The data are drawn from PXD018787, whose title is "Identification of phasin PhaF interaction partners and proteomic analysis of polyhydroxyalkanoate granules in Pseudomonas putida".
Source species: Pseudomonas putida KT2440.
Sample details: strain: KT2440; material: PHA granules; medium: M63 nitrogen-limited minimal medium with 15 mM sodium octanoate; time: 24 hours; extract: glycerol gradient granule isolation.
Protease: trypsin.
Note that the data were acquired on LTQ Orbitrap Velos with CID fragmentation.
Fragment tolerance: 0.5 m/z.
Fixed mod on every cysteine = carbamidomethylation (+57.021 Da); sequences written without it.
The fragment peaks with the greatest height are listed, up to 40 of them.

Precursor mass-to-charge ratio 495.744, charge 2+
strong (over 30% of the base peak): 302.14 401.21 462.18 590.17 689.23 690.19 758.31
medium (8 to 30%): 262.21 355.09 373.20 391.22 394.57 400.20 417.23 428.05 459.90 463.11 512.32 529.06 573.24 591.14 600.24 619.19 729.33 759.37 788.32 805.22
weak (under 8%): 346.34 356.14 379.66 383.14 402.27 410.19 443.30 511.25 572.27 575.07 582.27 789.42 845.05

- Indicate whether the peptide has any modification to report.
  No, none.

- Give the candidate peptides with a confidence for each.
  SDVVQAESR (0.99)

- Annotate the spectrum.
  262.21 [y2], 391.22 [y3], 462.18 [y4], 590.17 [y5], 689.23 [y6], 788.32 [y7], 394.57 [y7^2], 302.14 [b3], 401.21 [b4], 529.06 [b5], 600.24 [b6], 729.33 [b7], 573.24 [y5-NH3], 443.30 [y8-H2O^2], 383.14 [b4-H2O], 511.25 [b5-H2O], 512.32 [b5-NH3], 582.27 [b6-H2O], 373.20 [y3-H2O or a4], 402.27 [b4 M+1], 463.11 [y4 M+1], 591.14 [y5 M+1], 690.19 [y6 M+1], 789.42 [y7 M+1]

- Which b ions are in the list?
  b3, b4, b5, b6 and b7.

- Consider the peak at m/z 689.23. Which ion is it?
  m/z 689.23 is assigned as y6, that is, the last 6 residues (VQAESR), charge 1+.

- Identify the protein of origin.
  Outer membrane efflux protein (PP_0805, Q88PP3), residues 216 to 224.

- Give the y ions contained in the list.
  y2, y3, y4, y5, y6 and y7.